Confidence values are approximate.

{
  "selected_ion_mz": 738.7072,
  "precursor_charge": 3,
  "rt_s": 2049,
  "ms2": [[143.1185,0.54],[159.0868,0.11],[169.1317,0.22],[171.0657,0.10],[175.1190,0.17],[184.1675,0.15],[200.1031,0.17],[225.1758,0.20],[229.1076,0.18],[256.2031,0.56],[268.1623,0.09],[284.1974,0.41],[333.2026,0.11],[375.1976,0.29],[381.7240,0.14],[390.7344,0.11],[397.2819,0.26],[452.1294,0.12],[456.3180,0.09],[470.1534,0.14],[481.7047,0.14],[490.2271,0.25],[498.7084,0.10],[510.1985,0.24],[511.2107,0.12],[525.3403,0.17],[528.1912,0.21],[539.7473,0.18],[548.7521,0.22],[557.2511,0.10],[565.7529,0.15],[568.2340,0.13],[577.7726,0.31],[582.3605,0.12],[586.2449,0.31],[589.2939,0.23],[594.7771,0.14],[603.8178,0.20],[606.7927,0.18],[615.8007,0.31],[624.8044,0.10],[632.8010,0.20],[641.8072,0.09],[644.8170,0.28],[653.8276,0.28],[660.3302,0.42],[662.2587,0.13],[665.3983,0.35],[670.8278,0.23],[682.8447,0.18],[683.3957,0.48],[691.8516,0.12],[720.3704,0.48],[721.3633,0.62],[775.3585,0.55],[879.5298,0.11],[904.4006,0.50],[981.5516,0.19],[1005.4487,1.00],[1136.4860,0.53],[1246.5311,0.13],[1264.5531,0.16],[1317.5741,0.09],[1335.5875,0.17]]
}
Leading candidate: [Carbamidomethyl]-ILLQGTPVAQMTEDAVDAER
Confidence: favoured
Fragment assignments: 175.12 y1, 375.20 y3, 490.23 y4, 589.29 y5, 660.33 y6, 775.36 y7, 904.40 y8, 1005.45 y9, 1136.49 y10, 1264.55 y11, 1335.59 y12, 284.20 b2, 397.28 b3, 525.34 b4, 582.36 b5, 879.53 b8, 1246.53 y11-H2O, 1317.57 y12-H2O, 665.40 b6-H2O, 143.12 a1, 256.20 a2, 200.10 AQ internal

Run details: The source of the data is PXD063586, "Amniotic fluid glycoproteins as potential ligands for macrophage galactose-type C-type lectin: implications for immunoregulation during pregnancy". This sample is of Homo sapiens origin. The study tests whether human amniotic fluid glycoproteins bind the macrophage galactose-type C-type lectin (MGL, CLEC10A), a possible immunoregulatory route during pregnancy. Amniotic fluid proteins were isolated by MGL pull-down and by the GalNAc-binding lectins WFL and VVL, and identified by LC-MS/MS. MGL-isolated proteins were also separated by gel into fractions. Sample details: material: amniotic fluid. Protease for the digest: trypsin. The experiment used Orbitrap Exploris 480 as its mass spectrometer.